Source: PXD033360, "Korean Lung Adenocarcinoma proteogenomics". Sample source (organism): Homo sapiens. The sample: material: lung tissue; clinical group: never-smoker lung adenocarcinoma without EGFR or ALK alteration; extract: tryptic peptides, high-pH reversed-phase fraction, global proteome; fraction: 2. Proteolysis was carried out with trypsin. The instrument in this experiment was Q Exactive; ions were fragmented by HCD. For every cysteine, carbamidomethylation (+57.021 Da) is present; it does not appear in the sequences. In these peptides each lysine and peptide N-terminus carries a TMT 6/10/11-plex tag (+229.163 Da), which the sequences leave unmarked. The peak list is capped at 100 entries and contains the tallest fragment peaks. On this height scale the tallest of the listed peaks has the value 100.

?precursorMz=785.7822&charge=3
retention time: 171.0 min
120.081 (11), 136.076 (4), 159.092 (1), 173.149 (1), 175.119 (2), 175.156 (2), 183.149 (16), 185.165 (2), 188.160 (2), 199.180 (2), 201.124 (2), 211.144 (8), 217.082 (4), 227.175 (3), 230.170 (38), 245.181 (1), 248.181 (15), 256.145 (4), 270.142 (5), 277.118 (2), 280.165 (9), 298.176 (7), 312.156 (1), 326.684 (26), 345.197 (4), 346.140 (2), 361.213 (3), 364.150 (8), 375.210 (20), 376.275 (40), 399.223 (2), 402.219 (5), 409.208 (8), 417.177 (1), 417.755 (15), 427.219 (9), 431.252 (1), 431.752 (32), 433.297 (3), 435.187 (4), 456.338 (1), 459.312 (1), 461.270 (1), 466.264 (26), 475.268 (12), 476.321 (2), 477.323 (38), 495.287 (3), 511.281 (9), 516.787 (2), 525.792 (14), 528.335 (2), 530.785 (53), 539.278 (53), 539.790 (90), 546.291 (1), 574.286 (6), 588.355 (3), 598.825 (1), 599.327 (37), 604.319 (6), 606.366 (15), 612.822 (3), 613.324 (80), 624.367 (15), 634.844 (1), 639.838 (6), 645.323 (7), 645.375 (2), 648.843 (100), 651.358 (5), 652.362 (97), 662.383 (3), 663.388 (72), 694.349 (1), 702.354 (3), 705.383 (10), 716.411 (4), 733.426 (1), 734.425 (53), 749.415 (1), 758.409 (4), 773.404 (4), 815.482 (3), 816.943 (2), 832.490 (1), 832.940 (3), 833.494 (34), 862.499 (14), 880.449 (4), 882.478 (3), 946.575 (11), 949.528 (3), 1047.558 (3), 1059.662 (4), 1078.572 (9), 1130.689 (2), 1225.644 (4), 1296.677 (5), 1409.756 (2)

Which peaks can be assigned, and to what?
376.275,y1
477.323,y2
606.366,y3
663.388,y4
734.425,y5
833.494,y6
946.575,y7
1059.662,y8
1130.689,y9
345.197,b1
402.219,b2
539.278,b3
270.142,b3++
652.362,b4
326.684,b4++
749.415,b5
375.210,b5++
862.499,b6
431.752,b6++
949.528,b7
475.268,b7++
1078.572,b8
539.790,b8++
1225.644,b9
613.324,b9++
1296.677,b10
648.843,b10++
1409.756,b11
705.383,b11++
459.312,y2-H2O
588.355,y3-H2O
645.375,y4-H2O
716.411,y5-H2O
815.482,y6-H2O
466.264,b7-H2O++
530.785,b8-H2O++
604.319,b9-H2O++
639.838,b10-H2O++
511.281,a3
624.367,a4
183.149,internal LP-CO
199.180,internal LL-CO
201.124,internal IS
211.144,internal LP
217.082,internal SE
227.175,internal LL
277.118,internal EF
280.165,internal PIS-H2O
298.176,internal PIS
346.140,internal SEF-H2O
364.150,internal SEF
427.219,internal PISE
435.187,internal SEFA
574.286,internal PISEF
645.323,internal PISEFA
120.081,F immonium
230.170,whole tag

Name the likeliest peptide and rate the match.
1) DGHLPISEFALLVAGETK - high, 99%

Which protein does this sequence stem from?
Envoplakin (EVPL, Q92817), residues 1768 to 1785.

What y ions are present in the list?
y1, y2, y3, y4, y5, y6, y7, y8 and y9.

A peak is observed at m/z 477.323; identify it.
At m/z 477.323 the ion is y2, which denotes the last 2 residues (TK), charge 1+.